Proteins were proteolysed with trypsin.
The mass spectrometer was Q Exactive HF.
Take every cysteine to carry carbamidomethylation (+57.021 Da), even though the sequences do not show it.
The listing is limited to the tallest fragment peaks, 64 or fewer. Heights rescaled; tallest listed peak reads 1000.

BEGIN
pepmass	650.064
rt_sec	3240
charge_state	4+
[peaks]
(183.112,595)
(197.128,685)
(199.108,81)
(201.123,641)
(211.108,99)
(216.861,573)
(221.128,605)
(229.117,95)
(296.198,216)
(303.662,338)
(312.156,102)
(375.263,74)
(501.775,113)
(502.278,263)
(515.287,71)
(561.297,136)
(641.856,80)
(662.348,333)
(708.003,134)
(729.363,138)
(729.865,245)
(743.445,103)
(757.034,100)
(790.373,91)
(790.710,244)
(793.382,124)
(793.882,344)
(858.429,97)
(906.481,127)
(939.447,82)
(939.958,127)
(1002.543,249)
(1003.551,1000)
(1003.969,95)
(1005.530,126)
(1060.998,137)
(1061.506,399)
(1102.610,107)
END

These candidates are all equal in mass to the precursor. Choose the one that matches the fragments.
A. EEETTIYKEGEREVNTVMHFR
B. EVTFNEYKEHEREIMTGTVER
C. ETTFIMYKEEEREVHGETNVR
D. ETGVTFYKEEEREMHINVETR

Candidate B.

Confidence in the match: very strong
Peaks accounted for: 561.30: y5 | 662.35: y6 | 793.38: y7 | 906.48: y8 | 729.36: y12++ | 793.88: y13++ | 939.45: y15++ | 1003.97: y16++ | 1061.00: y17++ | 790.37: y19+++ | 229.12: b2 | 211.11: b2-H2O | 312.16: b3-H2O | 201.12: a2 | 790.71: y19+++ isotope